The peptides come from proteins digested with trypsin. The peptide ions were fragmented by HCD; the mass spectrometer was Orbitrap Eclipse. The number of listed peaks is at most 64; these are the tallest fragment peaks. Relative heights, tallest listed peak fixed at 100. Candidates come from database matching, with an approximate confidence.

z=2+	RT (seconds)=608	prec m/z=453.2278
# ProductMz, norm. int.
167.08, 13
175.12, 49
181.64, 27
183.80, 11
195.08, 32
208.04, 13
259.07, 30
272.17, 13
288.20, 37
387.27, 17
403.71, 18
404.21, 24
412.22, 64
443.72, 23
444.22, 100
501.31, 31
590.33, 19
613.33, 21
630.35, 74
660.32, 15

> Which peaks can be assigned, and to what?
444.22 [p-H2O++]; 630.35 [y5+]; 175.12 [y1+]; 288.20 [y2+]; 501.31 [y4+]; 259.07 [b2-NH3+]; 613.33 [y5-NH3+]; 387.27 [y3+]

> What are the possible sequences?
QM[Oxidation]ENVLR
Probability correct: 0.99
Also possible: none close

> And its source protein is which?
Eukaryotic translation initiation factor 2 subunit beta (SUI3, P09064), residues 221 to 227.

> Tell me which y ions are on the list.
y1, y2, y3, y4 and y5.

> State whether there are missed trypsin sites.
Zero missed sites.